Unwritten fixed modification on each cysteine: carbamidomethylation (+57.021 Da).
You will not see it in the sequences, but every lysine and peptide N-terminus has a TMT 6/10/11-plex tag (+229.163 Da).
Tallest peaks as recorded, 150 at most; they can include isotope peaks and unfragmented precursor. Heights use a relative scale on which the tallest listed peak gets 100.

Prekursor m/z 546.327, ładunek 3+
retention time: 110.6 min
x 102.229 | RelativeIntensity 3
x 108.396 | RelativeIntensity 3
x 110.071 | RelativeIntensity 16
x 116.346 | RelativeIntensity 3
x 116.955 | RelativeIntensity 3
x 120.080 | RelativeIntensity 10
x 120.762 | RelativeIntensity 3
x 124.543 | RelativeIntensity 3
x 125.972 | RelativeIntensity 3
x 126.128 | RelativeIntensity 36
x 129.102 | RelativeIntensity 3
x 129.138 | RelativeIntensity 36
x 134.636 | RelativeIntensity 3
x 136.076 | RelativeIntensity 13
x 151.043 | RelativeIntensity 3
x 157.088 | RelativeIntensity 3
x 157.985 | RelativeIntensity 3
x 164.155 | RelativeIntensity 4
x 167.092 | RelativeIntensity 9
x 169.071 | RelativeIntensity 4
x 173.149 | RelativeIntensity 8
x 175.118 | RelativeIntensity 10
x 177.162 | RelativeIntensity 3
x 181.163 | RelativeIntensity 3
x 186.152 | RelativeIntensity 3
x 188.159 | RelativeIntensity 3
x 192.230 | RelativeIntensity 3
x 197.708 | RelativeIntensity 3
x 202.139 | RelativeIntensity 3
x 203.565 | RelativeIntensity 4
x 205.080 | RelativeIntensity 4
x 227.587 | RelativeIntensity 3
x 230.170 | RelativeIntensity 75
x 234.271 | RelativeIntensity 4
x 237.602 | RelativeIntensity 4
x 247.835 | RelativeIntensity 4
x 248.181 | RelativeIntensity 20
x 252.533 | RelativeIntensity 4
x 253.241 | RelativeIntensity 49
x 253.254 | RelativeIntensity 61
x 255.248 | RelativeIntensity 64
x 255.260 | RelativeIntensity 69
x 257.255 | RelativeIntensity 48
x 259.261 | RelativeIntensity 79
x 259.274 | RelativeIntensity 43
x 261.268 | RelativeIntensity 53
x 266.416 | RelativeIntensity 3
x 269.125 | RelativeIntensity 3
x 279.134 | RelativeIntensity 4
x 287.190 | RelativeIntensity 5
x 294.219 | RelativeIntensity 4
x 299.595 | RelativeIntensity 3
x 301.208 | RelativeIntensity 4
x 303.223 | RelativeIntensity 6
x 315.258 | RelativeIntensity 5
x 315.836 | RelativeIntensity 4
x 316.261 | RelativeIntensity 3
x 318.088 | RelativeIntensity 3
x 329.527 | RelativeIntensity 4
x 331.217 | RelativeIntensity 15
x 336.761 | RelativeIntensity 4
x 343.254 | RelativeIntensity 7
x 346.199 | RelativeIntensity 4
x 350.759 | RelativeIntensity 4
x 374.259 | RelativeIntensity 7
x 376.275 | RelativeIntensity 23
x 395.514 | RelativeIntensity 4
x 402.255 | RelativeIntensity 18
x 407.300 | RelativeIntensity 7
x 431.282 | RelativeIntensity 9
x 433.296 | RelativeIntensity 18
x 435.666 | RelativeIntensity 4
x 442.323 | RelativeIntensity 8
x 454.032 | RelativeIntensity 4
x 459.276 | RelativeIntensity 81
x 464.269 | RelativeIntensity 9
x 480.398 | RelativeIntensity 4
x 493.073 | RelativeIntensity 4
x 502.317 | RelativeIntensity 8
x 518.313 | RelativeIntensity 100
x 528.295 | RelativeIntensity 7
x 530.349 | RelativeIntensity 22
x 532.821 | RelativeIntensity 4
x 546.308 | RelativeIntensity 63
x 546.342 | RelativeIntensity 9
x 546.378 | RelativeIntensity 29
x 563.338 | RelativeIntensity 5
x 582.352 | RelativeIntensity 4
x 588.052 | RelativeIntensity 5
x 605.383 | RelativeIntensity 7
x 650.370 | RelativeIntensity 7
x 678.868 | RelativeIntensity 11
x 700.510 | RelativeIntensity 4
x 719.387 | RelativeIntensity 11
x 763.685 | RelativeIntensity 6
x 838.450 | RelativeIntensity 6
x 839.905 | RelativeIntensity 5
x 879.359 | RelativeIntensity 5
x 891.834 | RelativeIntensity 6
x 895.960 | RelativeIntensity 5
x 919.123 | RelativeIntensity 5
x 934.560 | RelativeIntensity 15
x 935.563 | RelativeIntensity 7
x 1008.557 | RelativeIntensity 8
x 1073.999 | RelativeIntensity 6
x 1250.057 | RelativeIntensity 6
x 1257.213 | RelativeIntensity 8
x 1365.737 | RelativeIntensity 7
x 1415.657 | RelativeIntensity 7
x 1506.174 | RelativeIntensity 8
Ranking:
  AYVSSTIGVPGK, 90%
Modifications: only the fixed ones
Molecular formula: C69[13C]8H127N15[15N]2O21
Explained intensity: 18%
Protein's organism: Mytilus galloprovincialis
Neutral mass: 1635.959 Da
Fragment annotation: 126.13 -> reporter ion; 129.14 -> reporter ion; 136.08 -> imm(Y); 230.17 -> intact tag; 301.21 -> b1; 376.28 -> y1; 433.30 -> y2; 464.27 -> b2; 530.35 -> y3; 563.34 -> b3; 650.37 -> b4; 719.39 -> b5-H2O; 838.45 -> b6; 1008.56 -> b8

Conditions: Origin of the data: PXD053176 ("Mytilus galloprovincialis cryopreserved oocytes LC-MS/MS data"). The sample was prepared from Mytilus galloprovincialis. Recorded for this sample: material: oocytes; multiplexed conditions: seawater control, DMSO 1.5 M, ethylene glycol 1.5 M, each cryoprotectant with flash freezing or monitored slow freezing; fraction: 7. The digest was prepared with trypsin. Recorded on LTQ Orbitrap Elite.